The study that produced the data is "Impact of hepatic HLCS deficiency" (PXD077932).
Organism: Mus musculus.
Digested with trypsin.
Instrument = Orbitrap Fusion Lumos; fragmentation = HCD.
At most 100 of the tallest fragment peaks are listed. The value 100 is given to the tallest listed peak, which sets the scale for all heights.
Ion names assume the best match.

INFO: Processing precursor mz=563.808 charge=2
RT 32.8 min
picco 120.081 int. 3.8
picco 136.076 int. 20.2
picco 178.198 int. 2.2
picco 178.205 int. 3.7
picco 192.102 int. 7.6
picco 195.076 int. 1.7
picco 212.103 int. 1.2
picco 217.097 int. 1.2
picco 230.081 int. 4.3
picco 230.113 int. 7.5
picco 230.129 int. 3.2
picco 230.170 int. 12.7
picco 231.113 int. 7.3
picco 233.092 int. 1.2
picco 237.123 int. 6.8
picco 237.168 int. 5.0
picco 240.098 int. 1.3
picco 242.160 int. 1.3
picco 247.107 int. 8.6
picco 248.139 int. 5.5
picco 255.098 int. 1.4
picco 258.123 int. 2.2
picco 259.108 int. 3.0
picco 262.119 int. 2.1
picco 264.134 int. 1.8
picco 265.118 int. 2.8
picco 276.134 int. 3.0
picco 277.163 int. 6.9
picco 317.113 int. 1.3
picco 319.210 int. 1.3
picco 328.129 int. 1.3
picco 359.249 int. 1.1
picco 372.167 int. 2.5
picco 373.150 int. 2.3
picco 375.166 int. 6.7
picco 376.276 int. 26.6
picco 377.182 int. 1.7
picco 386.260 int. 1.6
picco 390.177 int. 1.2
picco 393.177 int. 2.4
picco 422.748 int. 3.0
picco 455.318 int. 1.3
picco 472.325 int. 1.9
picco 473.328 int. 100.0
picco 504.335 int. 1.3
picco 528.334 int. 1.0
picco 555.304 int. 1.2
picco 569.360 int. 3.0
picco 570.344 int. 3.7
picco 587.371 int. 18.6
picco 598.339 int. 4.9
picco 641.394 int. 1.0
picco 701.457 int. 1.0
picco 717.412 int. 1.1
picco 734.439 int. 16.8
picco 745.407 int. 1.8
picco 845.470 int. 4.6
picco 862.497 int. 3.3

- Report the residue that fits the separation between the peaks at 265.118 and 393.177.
  Measured gap 128.059 versus residue mass 128.059: a match to glutamine (Q).

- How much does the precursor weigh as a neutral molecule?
  1125.601 Da, found by subtracting 1.00728 from the m/z and multiplying the difference by 2.

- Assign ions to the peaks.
  imm(F) = 120.081, imm(Y) = 136.076, int. NP = 212.103, int. TQ = 230.113, whole tag = 230.170, a2 = 237.123, b2-H2O = 247.107, int. QF-CO = 248.139, int. FN = 262.119, b2 = 265.118, int. QF = 276.134, y1-NH3 = 359.249, b3-H2O = 375.166, y1 = 376.276, int. TQF = 377.182, int. QFN = 390.177, b3 = 393.177, y2-H2O = 455.318, y2 = 473.328, y3-H2O = 569.360, y3-NH3 = 570.344, y3 = 587.371, y4-NH3 = 717.412, y4 = 734.439, y5-NH3 = 845.470, y5 = 862.497

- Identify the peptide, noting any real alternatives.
  YTQFNPK[TMT6plex] [very strong]

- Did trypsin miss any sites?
  Missed sites: 0.